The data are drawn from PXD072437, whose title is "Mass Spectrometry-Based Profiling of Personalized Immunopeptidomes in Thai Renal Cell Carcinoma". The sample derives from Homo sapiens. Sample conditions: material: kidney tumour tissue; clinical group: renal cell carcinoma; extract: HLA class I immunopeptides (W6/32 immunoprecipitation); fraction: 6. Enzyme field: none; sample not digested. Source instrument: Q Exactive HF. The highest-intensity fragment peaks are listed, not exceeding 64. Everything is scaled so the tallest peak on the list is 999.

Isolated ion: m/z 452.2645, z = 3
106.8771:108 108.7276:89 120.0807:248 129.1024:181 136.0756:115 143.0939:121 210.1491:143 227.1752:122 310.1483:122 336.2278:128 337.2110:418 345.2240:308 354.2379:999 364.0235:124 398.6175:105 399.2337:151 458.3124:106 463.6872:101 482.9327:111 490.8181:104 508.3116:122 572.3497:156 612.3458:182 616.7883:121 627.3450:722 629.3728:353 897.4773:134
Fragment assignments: 345.2240 y3 +GRL; 458.3124 y4 +I; 572.3497 y5 +N; 629.3728 y6 +G; 399.2337 b3 +REL; 627.3450 b5 +LD; 897.4773 b8 +VGN; 612.3458 b11^2 +IGR
Potential peptides:
1) RELLDVGNIGRL (prob. 0.80)
2) KQAIEGVGNLRLG (prob. 0.15)
The evidence is split between these peptides.